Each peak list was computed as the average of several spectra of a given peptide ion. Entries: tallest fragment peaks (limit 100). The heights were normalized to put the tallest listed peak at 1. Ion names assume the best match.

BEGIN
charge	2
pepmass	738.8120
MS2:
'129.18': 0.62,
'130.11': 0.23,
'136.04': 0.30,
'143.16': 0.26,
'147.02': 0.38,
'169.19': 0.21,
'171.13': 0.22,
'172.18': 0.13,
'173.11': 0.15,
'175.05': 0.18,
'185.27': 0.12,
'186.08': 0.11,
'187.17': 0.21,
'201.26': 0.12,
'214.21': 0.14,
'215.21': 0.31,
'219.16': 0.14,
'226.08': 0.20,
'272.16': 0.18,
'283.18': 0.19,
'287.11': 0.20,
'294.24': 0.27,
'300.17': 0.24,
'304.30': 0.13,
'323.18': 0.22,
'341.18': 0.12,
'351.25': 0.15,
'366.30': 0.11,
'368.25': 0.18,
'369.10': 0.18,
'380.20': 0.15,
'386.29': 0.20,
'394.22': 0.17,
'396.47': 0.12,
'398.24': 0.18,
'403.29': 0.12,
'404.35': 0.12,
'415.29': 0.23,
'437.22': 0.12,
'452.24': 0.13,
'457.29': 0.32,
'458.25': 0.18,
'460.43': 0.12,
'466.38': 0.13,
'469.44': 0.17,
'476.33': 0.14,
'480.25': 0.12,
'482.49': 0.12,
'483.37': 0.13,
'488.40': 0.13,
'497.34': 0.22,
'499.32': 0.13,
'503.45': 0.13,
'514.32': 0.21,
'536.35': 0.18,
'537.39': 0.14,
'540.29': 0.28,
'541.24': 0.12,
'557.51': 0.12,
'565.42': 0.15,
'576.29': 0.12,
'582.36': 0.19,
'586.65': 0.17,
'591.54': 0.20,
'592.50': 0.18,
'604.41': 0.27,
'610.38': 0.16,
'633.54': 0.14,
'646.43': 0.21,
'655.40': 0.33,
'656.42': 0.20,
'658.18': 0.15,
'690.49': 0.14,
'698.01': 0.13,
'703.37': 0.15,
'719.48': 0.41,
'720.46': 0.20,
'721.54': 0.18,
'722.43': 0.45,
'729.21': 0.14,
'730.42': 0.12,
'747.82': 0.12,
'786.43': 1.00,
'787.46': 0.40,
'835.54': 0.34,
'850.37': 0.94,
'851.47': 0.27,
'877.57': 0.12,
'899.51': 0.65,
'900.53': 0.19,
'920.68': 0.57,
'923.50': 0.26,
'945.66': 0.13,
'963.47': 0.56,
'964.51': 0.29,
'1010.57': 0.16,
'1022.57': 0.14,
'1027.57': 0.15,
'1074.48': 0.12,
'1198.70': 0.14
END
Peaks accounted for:
y1 +K	147.02
y2 +M(ox)	294.24
y3 +Y	457.29
y4 +M(ox)	604.41
y5 +D	719.48
y6 +M	850.37
y7 +I	963.47
y7^2	482.49
b2 +VD	215.21
b3 +G	272.16
b4 +N	386.29
b5 +Q	514.32
y1-H2O	129.18
y8-NH3	1074.48
b4-H2O	368.25
b5-NH3	497.34
b6-NH3	610.38
a2	187.17
immonium Y	136.04
y5 13C	720.46
y6 13C	851.47
y7 13C	964.51
Suggested sequence: VDGNQIMDM(ox)YM(ox)K
Certainty: high, 98%
Mods: oxidation on M9 and oxidation on M11 | Formula: C60H97N15O22S3 | Cleavages seen: 10 of 11

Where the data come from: In terms of species, the sample is from Zea mays. The peptide ions were fragmented by HCD. Fragment m/z values are accurate only to about 0.5.